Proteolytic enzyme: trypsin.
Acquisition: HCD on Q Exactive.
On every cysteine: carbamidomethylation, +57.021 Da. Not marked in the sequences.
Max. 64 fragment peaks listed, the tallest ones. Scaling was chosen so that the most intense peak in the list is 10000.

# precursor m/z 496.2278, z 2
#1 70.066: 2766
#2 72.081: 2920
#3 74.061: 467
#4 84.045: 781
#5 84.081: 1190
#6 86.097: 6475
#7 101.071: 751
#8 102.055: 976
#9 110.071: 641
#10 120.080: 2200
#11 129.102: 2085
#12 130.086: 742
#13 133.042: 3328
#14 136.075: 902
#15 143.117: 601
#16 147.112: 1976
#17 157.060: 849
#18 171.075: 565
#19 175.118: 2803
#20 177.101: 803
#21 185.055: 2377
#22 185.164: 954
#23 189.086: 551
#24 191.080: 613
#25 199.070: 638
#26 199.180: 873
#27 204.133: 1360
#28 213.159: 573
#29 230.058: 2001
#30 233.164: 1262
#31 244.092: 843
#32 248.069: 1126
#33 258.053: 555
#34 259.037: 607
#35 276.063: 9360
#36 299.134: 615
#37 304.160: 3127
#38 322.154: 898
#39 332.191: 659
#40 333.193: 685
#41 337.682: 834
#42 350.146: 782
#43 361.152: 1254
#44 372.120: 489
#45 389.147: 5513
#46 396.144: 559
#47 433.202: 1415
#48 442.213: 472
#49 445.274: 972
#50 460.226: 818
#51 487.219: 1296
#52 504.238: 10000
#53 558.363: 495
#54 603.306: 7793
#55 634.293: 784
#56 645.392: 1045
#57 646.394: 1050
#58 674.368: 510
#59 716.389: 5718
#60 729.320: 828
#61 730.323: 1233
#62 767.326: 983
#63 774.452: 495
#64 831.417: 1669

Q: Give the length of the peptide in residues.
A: It has 8 residues.

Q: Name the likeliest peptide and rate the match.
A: CDLVAEER (confidence 99%)

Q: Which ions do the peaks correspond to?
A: {"175.118": "y1 +R", "304.160": "y2 +E", "433.202": "y3 +E", "504.238": "y4 +A", "603.306": "y5 +V", "716.389": "y6 +L", "831.417": "y7 +D", "276.063": "b2 +CD", "389.147": "b3 +L", "258.053": "b2-H2O", "133.042": "a1", "248.069": "a2", "361.152": "a3", "487.219": "p-H2O^2+", "185.164": "LV-CO internal", "213.159": "LV internal", "72.081": "immonium V", "84.045": "immonium E-H2O", "86.097": "immonium L/I", "102.055": "immonium E"}

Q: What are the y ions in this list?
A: y1, y2, y3, y4, y5, y6 and y7.

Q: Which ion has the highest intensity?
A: The ion y4 accounts for m/z 504.238: the last 4 residues (AEER), charge 1+.

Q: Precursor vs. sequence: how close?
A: m/z (calc) = 496.2293; error = -3.0 ppm.

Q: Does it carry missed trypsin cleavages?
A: No site was missed.